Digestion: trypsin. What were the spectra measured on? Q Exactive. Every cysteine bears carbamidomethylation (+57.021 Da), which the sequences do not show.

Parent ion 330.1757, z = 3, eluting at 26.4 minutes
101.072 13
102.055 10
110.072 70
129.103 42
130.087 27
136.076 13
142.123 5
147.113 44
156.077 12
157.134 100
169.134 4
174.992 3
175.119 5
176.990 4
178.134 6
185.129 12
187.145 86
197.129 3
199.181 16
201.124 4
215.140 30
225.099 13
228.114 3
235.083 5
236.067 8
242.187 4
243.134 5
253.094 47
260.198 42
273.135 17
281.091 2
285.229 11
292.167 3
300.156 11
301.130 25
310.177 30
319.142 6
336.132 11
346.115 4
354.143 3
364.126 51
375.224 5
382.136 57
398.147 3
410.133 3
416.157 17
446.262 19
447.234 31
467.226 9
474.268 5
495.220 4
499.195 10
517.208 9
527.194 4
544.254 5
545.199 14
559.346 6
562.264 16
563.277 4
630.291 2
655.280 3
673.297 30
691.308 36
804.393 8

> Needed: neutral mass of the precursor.
987.505 Da, where the mass equals 3 times (m/z − 1.00728).

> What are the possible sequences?
1) ALLEDHYK (99%)

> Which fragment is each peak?
147.113 y1 | 310.177 y2 | 447.234 y3 | 562.264 y4 | 691.308 y5 | 804.393 y6 | 185.129 b2 | 129.103 y1-H2O | 130.087 y1-NH3 | 292.167 y2-H2O | 544.254 y4-H2O | 673.297 y5-H2O | 157.134 a2 | 364.126 int(EDH-H2O) | 382.136 int(EDH) | 416.157 int(DHY) | 495.220 int(LEDH) | 545.199 int(EDHY) | 102.055 imm E | 110.072 imm H | 136.076 imm Y